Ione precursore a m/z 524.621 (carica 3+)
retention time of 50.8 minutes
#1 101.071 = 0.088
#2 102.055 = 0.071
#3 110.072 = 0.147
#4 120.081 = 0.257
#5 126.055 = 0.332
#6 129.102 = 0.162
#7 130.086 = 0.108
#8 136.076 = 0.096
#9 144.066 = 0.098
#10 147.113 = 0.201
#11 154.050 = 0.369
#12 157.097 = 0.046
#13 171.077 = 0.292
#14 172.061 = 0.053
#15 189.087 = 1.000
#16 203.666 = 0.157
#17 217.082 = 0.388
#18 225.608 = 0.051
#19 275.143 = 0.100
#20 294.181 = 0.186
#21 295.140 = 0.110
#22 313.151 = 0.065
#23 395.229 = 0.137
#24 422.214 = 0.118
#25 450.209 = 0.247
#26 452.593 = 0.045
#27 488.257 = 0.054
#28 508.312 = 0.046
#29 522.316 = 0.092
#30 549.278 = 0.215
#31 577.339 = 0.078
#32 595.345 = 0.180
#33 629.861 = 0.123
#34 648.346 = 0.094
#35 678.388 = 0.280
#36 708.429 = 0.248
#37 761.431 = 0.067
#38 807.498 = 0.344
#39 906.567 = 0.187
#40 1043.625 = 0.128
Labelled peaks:
y1: 147.113
y2: 294.181
y3: 395.229
y4: 508.312
y5: 595.345
y6: 708.429
y7: 807.498
y8: 906.567
y9: 1043.625
y9++: 522.316
y11++: 629.861
y12++: 678.388
y12+++: 452.593
b2: 217.082
y1-H2O: 129.102
y1-NH3: 130.086
y5-H2O: 577.339
a2: 189.087
int. PSQ-H2O: 295.140
int. PSQ: 313.151
int. PSQH: 450.209
int. PSQHV: 549.278
int. PSQHVV: 648.346
Imm-Q: 101.071
Imm-E: 102.055
Imm-H: 110.072
Imm-F: 120.081
First choice: SEPSQHVVLSLTFK
How sure: very high, 99%
PTMs: none
Share of listed intensity explained: 74%
Measured neutral mass: 1570.841 Da

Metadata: The sample was sourced from Homo sapiens. Sample details: strain: HEK293; material: cells; method: SILAC labelling; fraction: 04. Protease: trypsin. Fragmentation used: HCD.